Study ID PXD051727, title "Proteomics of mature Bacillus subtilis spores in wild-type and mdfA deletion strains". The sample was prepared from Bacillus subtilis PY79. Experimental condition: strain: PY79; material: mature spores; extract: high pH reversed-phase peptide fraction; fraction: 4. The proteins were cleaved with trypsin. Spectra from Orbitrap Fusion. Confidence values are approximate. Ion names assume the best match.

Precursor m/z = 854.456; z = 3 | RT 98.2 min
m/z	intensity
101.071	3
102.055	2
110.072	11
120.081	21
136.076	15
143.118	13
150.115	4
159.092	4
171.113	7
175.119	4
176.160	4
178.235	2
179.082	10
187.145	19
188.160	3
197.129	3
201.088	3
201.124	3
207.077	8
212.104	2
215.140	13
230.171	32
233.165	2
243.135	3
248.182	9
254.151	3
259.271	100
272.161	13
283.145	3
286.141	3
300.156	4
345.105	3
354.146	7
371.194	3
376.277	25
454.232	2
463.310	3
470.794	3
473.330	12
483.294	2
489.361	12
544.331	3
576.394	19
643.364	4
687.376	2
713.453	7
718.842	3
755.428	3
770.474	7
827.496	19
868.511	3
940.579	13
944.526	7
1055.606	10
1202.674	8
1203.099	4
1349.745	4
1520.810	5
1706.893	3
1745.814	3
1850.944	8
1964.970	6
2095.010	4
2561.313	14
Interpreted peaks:
* 376.28 = y1
* 489.36 = y2
* 576.39 = y3
* 713.45 = y4
* 770.47 = y5
* 827.50 = y6
* 940.58 = y7
* 470.79 = y7++
* 1055.61 = y8
* 1202.67 = y9
* 1349.75 = y10
* 215.14 = b2
* 272.16 = b3
* 755.43 = b8
* 868.51 = b9
* 197.13 = b2-H2O
* 254.15 = b3-H2O
* 187.15 = a2
* 286.14 = GID internal
* 300.16 = GIE internal
* 345.11 = DDN internal
* 371.19 = GIEA internal
* 102.06 = Imm-E
* 110.07 = Imm-H
* 120.08 = Imm-F
* 230.17 = cleaved tag
Putative peptide: TLGIEAIGIDDNFFDLGGHSLK(tmt) (0.99)
Calculated mass: 2560.3376 Da
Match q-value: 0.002
Protein match: Surfactin synthase subunit 2 (srfAB, Q04747)
Location: 2021-2042
Measured neutral mass: 2560.346 Da
Order not fixed by the main ion series: T1-L2, I4-G8, D10-N12